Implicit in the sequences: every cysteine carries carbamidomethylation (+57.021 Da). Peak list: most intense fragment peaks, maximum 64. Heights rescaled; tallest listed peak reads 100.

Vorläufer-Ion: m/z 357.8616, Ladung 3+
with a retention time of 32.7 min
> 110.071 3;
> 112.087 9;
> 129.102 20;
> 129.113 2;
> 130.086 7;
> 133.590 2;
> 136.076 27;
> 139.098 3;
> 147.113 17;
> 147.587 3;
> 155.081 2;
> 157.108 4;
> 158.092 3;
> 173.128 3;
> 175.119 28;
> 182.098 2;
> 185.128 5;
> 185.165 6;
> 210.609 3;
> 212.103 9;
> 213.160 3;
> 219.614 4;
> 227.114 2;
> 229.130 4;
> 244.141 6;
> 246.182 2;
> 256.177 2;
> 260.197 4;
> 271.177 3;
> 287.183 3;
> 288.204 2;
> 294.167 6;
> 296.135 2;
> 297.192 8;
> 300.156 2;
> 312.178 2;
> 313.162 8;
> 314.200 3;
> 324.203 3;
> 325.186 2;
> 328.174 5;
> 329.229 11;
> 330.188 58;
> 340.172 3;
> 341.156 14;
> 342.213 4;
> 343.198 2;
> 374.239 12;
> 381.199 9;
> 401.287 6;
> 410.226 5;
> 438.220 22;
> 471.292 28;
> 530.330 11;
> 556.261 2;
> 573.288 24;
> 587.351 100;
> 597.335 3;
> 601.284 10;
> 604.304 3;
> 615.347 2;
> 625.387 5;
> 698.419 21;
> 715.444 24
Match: RHSGYPGGLK (confidence 0.99)
Modifications: none
Molecular formula: C47H74N16O13
Calculated monoisotopic mass: 1070.5621 Da
Precursor mass error: +0.8 ppm
Matched intensity: 40%
Cleavages seen: 7 of 9
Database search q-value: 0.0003
Fragment matches:
* 110.07 = imm(H)
* 112.09 = imm(R-NH3)
* 129.10 = y1-H2O
* 129.11 = a1
* 130.09 = y1-NH3
* 136.08 = imm(Y)
* 147.11 = y1
* 147.59 = b2++
* 182.10 = b3-H2O++
* 210.61 = b4-H2O++
* 212.10 = internal-PGG
* 219.61 = b4++
* 260.20 = y2
* 294.17 = b2
* 325.19 = internal-PGGL
* 341.16 = b6-NH3++
* 374.24 = y4
* 381.20 = b3
* 410.23 = a4
* 438.22 = b4
* 471.29 = y5
* 573.29 = a5
* 601.28 = b5

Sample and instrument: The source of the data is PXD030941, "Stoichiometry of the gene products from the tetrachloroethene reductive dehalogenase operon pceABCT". The digest was prepared with trypsin. For these measurements the instrument was Orbitrap Exploris 480.